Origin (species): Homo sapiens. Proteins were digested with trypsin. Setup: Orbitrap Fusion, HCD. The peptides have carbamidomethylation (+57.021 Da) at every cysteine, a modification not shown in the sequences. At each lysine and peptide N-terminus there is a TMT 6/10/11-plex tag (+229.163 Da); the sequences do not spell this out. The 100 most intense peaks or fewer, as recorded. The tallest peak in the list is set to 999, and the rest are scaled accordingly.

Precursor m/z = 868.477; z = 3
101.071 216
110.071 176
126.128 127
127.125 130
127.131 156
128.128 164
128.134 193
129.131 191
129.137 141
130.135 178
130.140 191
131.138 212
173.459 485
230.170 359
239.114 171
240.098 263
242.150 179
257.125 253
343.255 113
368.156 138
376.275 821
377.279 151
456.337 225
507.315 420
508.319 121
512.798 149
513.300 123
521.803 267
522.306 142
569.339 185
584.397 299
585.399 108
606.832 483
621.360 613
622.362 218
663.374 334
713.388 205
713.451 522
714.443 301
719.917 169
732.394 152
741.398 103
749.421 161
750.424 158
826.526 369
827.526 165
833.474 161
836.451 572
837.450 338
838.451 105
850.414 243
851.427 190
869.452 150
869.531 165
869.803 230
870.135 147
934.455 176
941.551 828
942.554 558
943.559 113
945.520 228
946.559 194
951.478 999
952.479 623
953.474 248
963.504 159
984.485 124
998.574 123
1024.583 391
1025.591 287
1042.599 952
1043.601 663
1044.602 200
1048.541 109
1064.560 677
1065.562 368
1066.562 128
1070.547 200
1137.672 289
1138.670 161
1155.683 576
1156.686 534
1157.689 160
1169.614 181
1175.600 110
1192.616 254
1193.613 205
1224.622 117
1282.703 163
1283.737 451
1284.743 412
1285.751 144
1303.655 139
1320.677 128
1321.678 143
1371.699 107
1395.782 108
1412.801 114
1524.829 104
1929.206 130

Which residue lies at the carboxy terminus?
Lysine, symbol K.

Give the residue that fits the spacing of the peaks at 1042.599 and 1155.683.
Gap 113.084: leucine or isoleucine (L/I), residue mass 113.084.

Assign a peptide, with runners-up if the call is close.
LLQELDTLQQQLDSQNMK
Match probability: 99%

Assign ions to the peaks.
101.071 is immonium Q | 126.128 is reporter | 127.125 is reporter | 127.131 is reporter | 128.128 is reporter | 128.134 is reporter | 129.131 is reporter | 129.137 is reporter | 130.135 is reporter | 130.140 is reporter | 131.138 is reporter | 230.170 is tag ion | 242.150 is internal-LQ | 257.125 is internal-QQ | 343.255 is b(1) | 376.275 is y(1) | 377.279 is y(1) 13C | 456.337 is b(2) | 507.315 is y(2) | 508.319 is y(2) 13C | 584.397 is b(3) | 585.399 is b(3) 13C | 621.360 is y(3) | 622.362 is y(3) 13C | 732.394 is y(4)-NH3 | 749.421 is y(4) | 826.526 is b(5) | 827.526 is b(5) 13C | 836.451 is y(5) | 837.450 is y(5) 13C | 838.451 is y(5) 13C2 | 934.455 is y(6)-NH3 | 941.551 is b(6) | 942.554 is b(6) 13C | 943.559 is b(6) 13C2 | 951.478 is y(6) | 952.479 is y(6) 13C | 953.474 is y(6) 13C2 | 1024.583 is b(7)-H2O | 1025.591 is b(7)-H2O 13C | 1042.599 is b(7) | 1043.601 is b(7) 13C | 1044.602 is b(7) 13C2 | 1064.560 is y(7) | 1065.562 is y(7) 13C | 1066.562 is y(7) 13C2 | 1137.672 is b(8)-H2O | 1138.670 is b(8)-H2O 13C | 1155.683 is b(8) | 1156.686 is b(8) 13C | 1157.689 is b(8) 13C2 | 1175.600 is y(8)-NH3 | 1192.616 is y(8) | 1193.613 is y(8) 13C | 1283.737 is b(9) | 1284.743 is b(9) 13C | 1285.751 is b(9) 13C2 | 1303.655 is y(9)-NH3 | 1320.677 is y(9) | 1321.678 is y(9) 13C

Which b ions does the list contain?
b1, b2, b3, b5, b6, b7, b8 and b9.